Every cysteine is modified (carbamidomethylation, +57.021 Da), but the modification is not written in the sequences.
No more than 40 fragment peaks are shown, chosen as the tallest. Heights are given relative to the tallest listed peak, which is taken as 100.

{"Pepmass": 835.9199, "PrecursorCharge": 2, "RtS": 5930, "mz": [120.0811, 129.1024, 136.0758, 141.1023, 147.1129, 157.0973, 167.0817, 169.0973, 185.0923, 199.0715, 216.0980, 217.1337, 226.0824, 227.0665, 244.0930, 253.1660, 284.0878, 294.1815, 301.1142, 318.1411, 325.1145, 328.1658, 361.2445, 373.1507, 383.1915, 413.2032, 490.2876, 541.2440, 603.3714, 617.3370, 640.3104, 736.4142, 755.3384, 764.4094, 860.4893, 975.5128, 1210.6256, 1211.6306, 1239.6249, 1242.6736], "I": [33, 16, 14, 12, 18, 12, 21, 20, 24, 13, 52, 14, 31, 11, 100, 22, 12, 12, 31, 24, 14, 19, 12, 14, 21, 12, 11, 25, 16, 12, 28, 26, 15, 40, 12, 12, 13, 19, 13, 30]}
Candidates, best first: {"NEGQPAVDAWLETLK": 0.99}
Modified residues: none; Molecular formula: C74H115N19O25; Theoretical neutral mass: 1669.8312 Da; Mass error: -3.5 ppm; Neutral mass: 1669.825 Da; Residues the ladder does not order: N1-E2, P5-V7, A9-W10, T13-L14
Peak labels: 129.1024 -> y1-H2O, 141.1023 -> int PA-CO, 147.1129 -> y1, 169.0973 -> int PA, 216.0980 -> a2, 226.0824 -> b2-H2O, 227.0665 -> b2-NH3, 244.0930 -> b2, 284.0878 -> b3-NH3, 301.1142 -> b3, 361.2445 -> y3, 373.1507 -> int DAW, 383.1915 -> int PAVD, 490.2876 -> y4, 603.3714 -> y5, 640.3104 -> int PAVDAW, 860.4893 -> y7, 975.5128 -> y8, 1242.6736 -> y11

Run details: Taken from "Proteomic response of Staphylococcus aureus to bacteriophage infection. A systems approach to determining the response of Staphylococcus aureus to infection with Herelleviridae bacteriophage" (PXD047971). The sample was taken from Staphylococcus aureus. Sample details: strain: SA191REV (sequence type 239); material: cells; medium: LB. The proteins had been digested by trypsin. The data come from Q Exactive HF.